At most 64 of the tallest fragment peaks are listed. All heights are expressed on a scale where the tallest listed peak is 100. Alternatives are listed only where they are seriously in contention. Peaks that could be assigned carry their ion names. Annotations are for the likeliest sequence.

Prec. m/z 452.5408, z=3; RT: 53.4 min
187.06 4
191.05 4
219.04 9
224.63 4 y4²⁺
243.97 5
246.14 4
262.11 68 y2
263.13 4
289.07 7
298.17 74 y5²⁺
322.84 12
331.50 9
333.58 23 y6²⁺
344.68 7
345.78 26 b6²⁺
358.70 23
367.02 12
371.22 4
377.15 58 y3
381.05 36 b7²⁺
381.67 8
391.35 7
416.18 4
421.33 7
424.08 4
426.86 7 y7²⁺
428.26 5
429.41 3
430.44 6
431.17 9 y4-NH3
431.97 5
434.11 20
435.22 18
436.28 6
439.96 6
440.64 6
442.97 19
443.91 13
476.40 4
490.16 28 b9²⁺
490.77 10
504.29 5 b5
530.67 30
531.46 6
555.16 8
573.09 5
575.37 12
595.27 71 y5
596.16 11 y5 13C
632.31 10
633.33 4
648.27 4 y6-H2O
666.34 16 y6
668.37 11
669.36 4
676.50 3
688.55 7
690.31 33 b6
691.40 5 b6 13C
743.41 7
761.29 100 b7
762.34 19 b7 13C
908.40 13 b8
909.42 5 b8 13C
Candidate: IGDM[+15.9949]AWAFADSR
Probability: 99%
Alternative assignments: nothing close
PTMs: oxidation on M4; Bond coverage: 6 of 11; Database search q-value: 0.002; From protein: Pyruvate dehydrogenase E1 component (GRAN_2871, A0A4V1L5J8); Position in protein: 627-638; Observed mass: 1354.601 Da; Order not fixed by the main ion series: I1-A5, S11-R12

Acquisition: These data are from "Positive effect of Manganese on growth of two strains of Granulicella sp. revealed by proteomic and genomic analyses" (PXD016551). The sample originates from Granulicella sp. Sample conditions: strain: 5B5; genome: CP046444; material: cells (cytosolic protein extract); time: day 4 of growth; medium: PSYL5 medium. Enzymatic digestion was performed using trypsin. How were the spectra acquired? On LTQ Orbitrap Velos, using CID. Expect fragment mass errors of up to 0.5 m/z.